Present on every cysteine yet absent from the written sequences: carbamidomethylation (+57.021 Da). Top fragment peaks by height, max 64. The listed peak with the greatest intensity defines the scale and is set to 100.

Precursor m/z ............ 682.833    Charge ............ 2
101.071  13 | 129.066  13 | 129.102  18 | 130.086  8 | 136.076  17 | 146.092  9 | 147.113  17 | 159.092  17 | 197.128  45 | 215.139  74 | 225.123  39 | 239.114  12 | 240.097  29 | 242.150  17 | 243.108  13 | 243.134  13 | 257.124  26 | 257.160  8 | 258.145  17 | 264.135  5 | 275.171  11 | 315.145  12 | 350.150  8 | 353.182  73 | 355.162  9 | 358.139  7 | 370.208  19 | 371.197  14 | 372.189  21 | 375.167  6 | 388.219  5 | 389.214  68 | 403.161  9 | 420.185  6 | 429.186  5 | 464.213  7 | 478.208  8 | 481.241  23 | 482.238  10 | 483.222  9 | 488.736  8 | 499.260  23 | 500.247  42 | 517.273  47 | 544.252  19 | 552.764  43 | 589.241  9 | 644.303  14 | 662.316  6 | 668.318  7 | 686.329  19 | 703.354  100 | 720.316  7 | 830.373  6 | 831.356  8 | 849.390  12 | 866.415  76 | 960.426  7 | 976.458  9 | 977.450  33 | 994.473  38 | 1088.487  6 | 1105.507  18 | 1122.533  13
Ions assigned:
147.113 → y1
275.171 → y2
389.214 → y3
517.273 → y4
703.354 → y5
866.415 → y6
994.473 → y7
1122.533 → y8
243.134 → b2
662.316 → b5
976.458 → b7
129.102 → y1-H2O
130.086 → y1-NH3
257.160 → y2-H2O
258.145 → y2-NH3
372.189 → y3-NH3
499.260 → y4-H2O
500.247 → y4-NH3
686.329 → y5-NH3
849.390 → y6-NH3
977.450 → y7-NH3
1105.507 → y8-NH3
225.123 → b2-H2O
353.182 → b3-H2O
481.241 → b4-H2O
644.303 → b5-H2O
215.139 → a2
242.150 → internal LQ
243.108 → internal QN
257.124 → internal QQ
315.145 → internal WQ
350.150 → internal YW
370.208 → internal LQQ
420.185 → internal QQY
429.186 → internal WQN
478.208 → internal QYW
101.071 → imm. Q
136.076 → imm. Y
159.092 → imm. W
Peptide: ELQQYWQNQK
Reliability: near certain, 99%
Modified residues: none; Chemical formula: C61H89N17O19; Calculated mass: 1363.6521 Da; Intensity explained: 76%; Backbone bonds with an ion: 8 of 9; Measured neutral mass: 1363.651 Da; Residues whose order the peaks leave open: E1-L2

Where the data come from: Sample conditions: run type: standard. Fragmentation: HCD. No biological sample was used; the peptides were synthesised.